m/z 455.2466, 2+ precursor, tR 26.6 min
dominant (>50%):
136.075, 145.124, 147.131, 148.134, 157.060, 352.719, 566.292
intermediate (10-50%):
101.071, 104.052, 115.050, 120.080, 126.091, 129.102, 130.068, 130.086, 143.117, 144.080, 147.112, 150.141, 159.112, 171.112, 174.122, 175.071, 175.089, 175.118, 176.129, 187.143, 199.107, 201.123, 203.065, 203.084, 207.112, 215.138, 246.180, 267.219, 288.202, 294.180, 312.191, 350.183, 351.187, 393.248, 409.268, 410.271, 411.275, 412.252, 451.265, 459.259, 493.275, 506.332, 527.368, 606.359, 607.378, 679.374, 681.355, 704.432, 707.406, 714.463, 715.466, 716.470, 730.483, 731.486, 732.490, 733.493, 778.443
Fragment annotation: 147.112 -> y1, 294.180 -> y2, 493.275 -> y4, 606.359 -> y5, 707.406 -> y6, 778.443 -> y7, 203.084 -> b2, 129.102 -> y1-H2O, 130.086 -> y1-NH3, 175.089 -> a2, 101.071 -> Imm-Q, 104.052 -> Imm-M, 120.080 -> Imm-F
Match: MATIQAFK (near certain, 99%)
Molecular formula: C41H68N10O11S; Bonds covered: 6 of 7; Residues whose order the peaks leave open: Q5-A6

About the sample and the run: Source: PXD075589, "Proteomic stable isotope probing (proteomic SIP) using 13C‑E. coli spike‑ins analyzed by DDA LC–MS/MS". The sample: organism: mouse gut microbiome with Escherichia coli spike-in; material: feces peptides spiked with E. coli peptides; treatment: 13C-labeled E. coli peptide spike-in; dose: 50 atom% 13C. The protease used was trypsin. Instrument: Orbitrap Fusion (fragmentation by HCD).